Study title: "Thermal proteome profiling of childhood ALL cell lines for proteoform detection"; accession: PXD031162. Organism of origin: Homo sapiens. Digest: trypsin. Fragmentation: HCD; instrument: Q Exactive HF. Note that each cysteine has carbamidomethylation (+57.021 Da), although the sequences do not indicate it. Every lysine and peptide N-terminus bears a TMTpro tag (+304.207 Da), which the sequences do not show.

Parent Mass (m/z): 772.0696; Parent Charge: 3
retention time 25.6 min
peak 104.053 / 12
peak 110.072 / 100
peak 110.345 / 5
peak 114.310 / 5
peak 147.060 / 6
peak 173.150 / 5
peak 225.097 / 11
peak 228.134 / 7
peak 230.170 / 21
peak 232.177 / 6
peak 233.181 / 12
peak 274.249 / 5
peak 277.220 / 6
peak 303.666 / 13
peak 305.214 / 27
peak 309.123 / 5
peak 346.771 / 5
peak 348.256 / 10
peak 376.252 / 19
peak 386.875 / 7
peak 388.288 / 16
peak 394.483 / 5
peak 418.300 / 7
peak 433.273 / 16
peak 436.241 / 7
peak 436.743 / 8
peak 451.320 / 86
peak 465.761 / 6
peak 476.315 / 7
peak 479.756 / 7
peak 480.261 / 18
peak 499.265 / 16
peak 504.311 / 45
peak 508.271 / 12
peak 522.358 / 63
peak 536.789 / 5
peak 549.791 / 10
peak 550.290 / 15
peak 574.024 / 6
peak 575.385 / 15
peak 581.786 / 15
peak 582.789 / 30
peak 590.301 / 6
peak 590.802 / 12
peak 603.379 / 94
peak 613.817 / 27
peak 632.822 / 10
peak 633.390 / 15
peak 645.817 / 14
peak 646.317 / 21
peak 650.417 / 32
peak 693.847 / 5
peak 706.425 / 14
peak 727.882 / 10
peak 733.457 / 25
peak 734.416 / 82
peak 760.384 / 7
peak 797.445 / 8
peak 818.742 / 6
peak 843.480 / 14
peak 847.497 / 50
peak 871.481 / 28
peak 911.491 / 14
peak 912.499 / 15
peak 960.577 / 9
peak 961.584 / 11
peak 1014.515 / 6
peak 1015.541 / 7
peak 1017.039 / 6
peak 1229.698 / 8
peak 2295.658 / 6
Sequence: AGAVMHSGM(ox)QINM(ox)QAK
ID confidence: 0.99
Elemental formula: C84[13C]14H166N24[15N]4O29S3; Calculated monoisotopic mass: 2313.1889 Da; Intensity explained: 73%; From protein: Isoform ZAKbeta of Mitogen-activated protein kinase kinase kinase 20 (MAP3K20, Q9NYL2-2); Organism: Homo sapiens; Order not fixed by the main ion series: none
Fragment annotation: immonium M = 104.053, immonium H = 110.072, int. HS = 225.097, int. IN = 228.134, whole tag = 305.214, a1 = 348.256, b1 = 376.252, b2 = 433.273, b6++ = 436.241, y1 = 451.320, a3 = 476.315, b7++ = 479.756, b8-H2O++ = 499.265, b3 = 504.311, b8++ = 508.271, y2 = 522.358, a4 = 575.385, b9++ = 581.786, b4 = 603.379, y3-NH3 = 633.390, b10++ = 645.817, b10++ 13C = 646.317, y3 = 650.417, b11-NH3++ = 693.847, a5 = 706.425, y4-CH4SO = 733.457, b5 = 734.416, y4 = 797.445, a6 = 843.480, y5-CH4SO = 847.497, b6 = 871.481, y5 = 911.491, y5 13C = 912.499, y6-CH4SO = 960.577, b8 = 1015.541